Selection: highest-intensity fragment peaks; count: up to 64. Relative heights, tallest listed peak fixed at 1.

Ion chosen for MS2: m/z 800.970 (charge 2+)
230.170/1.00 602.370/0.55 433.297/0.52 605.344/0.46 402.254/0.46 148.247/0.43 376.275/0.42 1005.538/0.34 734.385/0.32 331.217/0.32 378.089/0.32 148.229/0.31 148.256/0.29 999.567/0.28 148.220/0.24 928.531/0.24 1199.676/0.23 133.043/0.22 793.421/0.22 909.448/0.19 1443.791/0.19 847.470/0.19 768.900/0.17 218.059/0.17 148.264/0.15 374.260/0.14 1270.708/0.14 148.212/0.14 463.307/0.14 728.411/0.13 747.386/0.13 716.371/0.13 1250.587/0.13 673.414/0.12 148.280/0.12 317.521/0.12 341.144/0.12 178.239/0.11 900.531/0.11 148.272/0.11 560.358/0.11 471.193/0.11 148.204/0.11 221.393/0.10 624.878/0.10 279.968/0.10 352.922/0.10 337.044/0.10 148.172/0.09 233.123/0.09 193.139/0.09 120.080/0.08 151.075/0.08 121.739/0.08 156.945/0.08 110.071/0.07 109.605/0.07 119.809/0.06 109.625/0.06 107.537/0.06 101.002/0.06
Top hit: [TMT6plex]-TAPSAASLAPEK[TMT6plex]
Confidence in the match: near certain, 99%
Competing matches: -
Formula: C65[13C]8H123N15[15N]2O22
Monoisotopic mass: 1599.9238 Da
Backbone bonds with an ion: 6 of 11
Protein match: Leukocyte receptor cluster member 4 (MBOAT7, A0ABI8AN35)
Species: Felis catus
Precursor neutral mass: 1599.925 Da
Peak identities: 230.170 (tag ion) | 331.217 (b1) | 374.260 (a2) | 376.275 (y1) | 402.254 (b2) | 602.370 (y3) | 673.414 (y4) | 728.411 (b6) | 900.531 (a8) | 928.531 (b8) | 999.567 (b9) | 1199.676 (y10) | 1270.708 (y11)

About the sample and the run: The sample comes from Felis catus. The enzyme used for digestion was trypsin. These spectra were measured on Orbitrap Fusion Lumos.